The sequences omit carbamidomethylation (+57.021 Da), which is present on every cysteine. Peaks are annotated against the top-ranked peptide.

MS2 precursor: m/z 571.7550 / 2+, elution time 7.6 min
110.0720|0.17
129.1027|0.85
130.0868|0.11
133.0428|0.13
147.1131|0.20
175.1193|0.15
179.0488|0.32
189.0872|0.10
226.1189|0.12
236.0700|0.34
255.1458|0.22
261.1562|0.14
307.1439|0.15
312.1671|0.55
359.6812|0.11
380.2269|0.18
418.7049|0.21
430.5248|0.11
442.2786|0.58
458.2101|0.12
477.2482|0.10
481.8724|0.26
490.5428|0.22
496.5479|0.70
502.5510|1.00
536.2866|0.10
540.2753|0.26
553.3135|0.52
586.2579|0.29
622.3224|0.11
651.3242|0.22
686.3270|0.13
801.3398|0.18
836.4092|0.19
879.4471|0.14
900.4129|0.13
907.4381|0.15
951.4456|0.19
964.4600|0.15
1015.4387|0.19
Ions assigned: y1 +C (179.0488); y2 +G (236.0700); b5 (651.3242); b7 +QG (836.4092); b7²⁺ (418.7049); b8 +A (907.4381); b9 +G (964.4600); a8 (879.4471); imm H (110.0720); imm C(cam) (133.0428)
Rank 1: HRELDQGAGC
Assignment confidence: 0.99
PTMs: only the fixed ones
Chemical formula: C44H71N17O17S
Precursor error: +1.7 ppm
Bond coverage: 4 of 9
Observed mass: 1141.495 Da
Termini: one end was not made by the enzyme
Residues whose order the peaks leave open: H1-D5, Q6-G7

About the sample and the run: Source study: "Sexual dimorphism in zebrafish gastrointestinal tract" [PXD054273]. The analysed material came from Danio rerio. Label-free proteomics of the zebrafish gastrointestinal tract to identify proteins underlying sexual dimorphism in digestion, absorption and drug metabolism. Sample conditions: material: gastrointestinal tract. The digestion used trypsin. Mass spectrometer Q Exactive HF, fragmentation HCD.